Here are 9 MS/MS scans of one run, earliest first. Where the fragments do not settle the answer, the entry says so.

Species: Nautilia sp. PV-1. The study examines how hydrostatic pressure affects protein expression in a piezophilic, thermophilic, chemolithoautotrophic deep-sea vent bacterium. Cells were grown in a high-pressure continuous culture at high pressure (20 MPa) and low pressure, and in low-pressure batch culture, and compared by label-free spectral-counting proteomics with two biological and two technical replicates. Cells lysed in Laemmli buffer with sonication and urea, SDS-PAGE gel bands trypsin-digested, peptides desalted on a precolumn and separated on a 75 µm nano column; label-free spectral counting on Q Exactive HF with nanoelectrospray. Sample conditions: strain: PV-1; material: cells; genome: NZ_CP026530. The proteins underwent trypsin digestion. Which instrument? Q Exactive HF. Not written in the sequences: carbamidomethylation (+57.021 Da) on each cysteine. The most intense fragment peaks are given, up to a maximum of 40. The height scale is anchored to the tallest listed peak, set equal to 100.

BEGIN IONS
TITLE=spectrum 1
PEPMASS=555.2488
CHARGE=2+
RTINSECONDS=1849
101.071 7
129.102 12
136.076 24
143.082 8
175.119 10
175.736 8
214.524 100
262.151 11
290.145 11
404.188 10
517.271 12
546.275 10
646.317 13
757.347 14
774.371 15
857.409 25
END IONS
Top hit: ETM[Oxidation]QSLNDR, probability 0.80 / M[Oxidation]AMQNLNDR with an M+1 precursor, probability 0.05
More than one sequence is compatible with the scan.
Identified fragments, assuming the first: 101.071 = imm. Q, 175.119 = y1, 290.145 = y2, 404.188 = y3, 517.271 = y4

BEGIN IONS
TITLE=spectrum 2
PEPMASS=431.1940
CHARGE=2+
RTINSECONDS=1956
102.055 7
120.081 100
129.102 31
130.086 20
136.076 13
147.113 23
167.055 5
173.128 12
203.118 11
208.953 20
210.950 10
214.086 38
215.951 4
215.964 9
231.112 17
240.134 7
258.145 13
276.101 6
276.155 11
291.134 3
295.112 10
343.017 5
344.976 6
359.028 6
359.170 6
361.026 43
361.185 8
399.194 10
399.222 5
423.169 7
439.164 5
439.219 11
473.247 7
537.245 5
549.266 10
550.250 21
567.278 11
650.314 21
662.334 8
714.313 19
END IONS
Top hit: AYGMYEK, probability 0.45
Identified fragments: 102.055 = imm. E, 129.102 = y1-H2O, 130.086 = y1-NH3, 136.076 = imm. Y, 147.113 = y1, 258.145 = y2-H2O, 276.155 = y2, 423.169 = b4, 439.219 = y3

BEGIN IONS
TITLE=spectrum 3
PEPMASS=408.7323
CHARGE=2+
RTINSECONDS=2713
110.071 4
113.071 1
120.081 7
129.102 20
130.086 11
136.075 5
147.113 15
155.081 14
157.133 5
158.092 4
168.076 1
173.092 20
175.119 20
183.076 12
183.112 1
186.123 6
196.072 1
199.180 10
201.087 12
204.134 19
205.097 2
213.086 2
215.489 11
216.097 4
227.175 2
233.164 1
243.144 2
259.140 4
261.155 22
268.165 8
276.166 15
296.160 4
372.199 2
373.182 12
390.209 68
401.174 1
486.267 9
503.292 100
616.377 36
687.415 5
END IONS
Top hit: [Acetyl]-ASLNKNK, probability 0.80
Identified fragments: 129.102 = y1-H2O, 130.086 = y1-NH3, 147.113 = y1, 173.092 = a2, 183.076 = b2-H2O, 201.087 = b2, 243.144 = y2-H2O, 261.155 = y2, 296.160 = b3-H2O, 486.267 = y4-NH3, 503.292 = y4, 616.377 = y5

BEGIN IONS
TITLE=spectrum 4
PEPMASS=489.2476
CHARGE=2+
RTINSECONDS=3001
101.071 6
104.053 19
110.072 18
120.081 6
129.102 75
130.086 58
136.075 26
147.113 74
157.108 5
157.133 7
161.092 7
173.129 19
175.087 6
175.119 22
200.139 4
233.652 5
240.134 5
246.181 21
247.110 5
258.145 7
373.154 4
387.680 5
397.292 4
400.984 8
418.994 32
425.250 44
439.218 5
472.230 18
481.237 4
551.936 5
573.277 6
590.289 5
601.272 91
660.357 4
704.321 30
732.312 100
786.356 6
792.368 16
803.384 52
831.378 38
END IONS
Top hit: RWEEMVK, probability 0.70
Identified fragments: 104.053 = imm. M, 129.102 = y1-H2O, 130.086 = y1-NH3, 147.113 = y1, 246.181 = y2, 472.230 = b3, 573.277 = a4, 601.272 = b4, 704.321 = a5, 732.312 = b5, 803.384 = a6, 831.378 = b6

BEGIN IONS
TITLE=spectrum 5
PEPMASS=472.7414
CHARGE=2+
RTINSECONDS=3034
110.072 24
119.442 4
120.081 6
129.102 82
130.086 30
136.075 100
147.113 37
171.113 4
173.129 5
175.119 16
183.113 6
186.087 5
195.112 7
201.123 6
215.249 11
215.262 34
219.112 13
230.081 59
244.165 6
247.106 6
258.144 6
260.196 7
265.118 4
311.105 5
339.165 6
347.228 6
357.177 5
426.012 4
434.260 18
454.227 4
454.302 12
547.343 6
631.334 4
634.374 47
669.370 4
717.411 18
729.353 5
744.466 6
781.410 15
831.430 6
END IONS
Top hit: YM[Oxidation]SISSIK, probability 0.99
Elemental formula: C41H69N9O14S
Precursor error: -0.2 ppm
From protein: Uncharacterized protein (NAMH_0261, B9L7S8)
Identified fragments: 129.102 = y1-H2O, 130.086 = y1-NH3, 136.075 = imm. Y, 147.113 = y1, 173.129 = int SI-CO, 183.113 = int SI-H2O, 201.123 = int SI, 247.106 = b2-CH4SO, 260.196 = y2, 311.105 = b2, 347.228 = y3, 434.260 = y4, 547.343 = y5, 634.374 = y6, 717.411 = y7-CH4SO, 781.410 = y7

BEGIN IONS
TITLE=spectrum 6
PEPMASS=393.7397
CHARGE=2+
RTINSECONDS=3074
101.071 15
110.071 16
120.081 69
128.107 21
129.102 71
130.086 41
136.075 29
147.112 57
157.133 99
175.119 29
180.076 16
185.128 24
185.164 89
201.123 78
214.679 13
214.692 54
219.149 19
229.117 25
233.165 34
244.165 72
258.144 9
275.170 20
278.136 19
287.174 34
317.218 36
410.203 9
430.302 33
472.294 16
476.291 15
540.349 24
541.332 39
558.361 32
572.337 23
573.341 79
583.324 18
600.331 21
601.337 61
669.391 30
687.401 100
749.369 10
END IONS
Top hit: VEQLGLK, probability 0.95
Elemental formula: C35H63N9O11
Precursor error: +0.2 ppm
From protein: Probable endonuclease 4 (nfo, B9L9K0)
Identified fragments: 101.071 = imm. Q, 129.102 = y1-H2O, 130.086 = y1-NH3, 147.112 = y1, 201.123 = a2, 229.117 = b2, 317.218 = y3, 430.302 = y4, 541.332 = y5-NH3, 558.361 = y5, 669.391 = y6-H2O, 687.401 = y6

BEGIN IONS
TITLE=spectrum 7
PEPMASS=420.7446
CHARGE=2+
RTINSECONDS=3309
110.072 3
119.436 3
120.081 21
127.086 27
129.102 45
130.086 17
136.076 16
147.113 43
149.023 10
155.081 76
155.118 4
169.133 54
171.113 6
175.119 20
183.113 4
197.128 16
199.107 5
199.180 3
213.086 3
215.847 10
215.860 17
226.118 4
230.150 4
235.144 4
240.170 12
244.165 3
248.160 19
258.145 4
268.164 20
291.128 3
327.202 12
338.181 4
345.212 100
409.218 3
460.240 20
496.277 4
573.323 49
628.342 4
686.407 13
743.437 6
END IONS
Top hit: none found

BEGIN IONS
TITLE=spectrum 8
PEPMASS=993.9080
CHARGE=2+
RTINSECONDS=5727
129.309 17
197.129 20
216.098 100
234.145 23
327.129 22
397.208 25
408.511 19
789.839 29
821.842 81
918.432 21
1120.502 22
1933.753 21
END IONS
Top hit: NTEPVM[Oxidation]DSDGSFFM[Oxidation]YSK, probability 0.90
Elemental formula: C85H123N19O32S2
Precursor error: -0.4 ppm
Identified fragments: 197.129 = int PV, 216.098 = b2, 234.145 = y2, 327.129 = b3-H2O, 397.208 = y3, 789.839 = y14-CH4SO++, 821.842 = y14++, 918.432 = y8-CH4SO, 1120.502 = y10-CH4SO

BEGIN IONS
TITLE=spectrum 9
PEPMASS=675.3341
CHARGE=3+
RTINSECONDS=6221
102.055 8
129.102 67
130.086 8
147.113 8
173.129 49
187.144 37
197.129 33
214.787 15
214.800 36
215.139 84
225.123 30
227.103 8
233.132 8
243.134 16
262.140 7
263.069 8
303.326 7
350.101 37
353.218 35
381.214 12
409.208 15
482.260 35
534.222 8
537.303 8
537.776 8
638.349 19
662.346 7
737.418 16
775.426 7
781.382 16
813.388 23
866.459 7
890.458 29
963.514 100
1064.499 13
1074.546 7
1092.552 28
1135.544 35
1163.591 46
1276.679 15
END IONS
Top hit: unidentified